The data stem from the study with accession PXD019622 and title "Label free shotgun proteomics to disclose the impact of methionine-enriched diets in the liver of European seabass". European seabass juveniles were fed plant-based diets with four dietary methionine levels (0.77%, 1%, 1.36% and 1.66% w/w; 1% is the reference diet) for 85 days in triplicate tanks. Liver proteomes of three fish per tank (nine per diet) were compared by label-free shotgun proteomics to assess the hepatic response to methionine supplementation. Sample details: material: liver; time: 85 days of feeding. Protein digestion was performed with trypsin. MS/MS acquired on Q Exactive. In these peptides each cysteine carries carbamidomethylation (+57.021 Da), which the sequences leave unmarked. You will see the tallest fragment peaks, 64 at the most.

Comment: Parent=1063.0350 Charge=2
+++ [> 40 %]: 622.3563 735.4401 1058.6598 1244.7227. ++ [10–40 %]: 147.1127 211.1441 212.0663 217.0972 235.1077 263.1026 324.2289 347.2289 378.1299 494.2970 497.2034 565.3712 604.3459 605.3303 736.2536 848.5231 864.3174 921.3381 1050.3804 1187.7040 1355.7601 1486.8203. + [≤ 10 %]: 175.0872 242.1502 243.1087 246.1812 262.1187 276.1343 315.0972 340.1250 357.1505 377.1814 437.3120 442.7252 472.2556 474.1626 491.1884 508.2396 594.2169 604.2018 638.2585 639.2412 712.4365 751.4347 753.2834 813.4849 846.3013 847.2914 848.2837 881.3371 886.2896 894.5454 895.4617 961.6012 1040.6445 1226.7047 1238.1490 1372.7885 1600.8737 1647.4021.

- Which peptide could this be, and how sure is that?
  FDDFNNQGEPLIIQFTVK (99%)

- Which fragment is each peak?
  147.1127 is y1, 246.1812 is y2, 347.2289 is y3, 494.2970 is y4, 622.3563 is y5, 735.4401 is y6, 848.5231 is y7, 961.6012 is y8, 1058.6598 is y9, 1187.7040 is y10, 1244.7227 is y11, 1372.7885 is y12, 1486.8203 is y13, 1600.8737 is y14, 263.1026 is b2, 378.1299 is b3, 639.2412 is b5, 753.2834 is b6, 881.3371 is b7, 604.3459 is y5-H2O, 605.3303 is y5-NH3, 1040.6445 is y9-H2O, 1226.7047 is y11-H2O, 1355.7601 is y12-NH3, 736.2536 is b6-NH3, 864.3174 is b7-NH3, 921.3381 is b8-NH3, 1050.3804 is b9-NH3, 235.1077 is a2, 211.1441 is int PL, 242.1502 is int IQ, 243.1087 is int NQ, 262.1187 is int FN, 276.1343 is int QF, 324.2289 is int PLI, 357.1505 is int NNQ, 377.1814 is int QFT, 437.3120 is int PLII, 491.1884 is int DFNN, 565.3712 is int PLIIQ, 712.4365 is int PLIIQF

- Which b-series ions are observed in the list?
  b2, b3, b5, b6 and b7.

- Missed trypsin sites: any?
  No missed sites.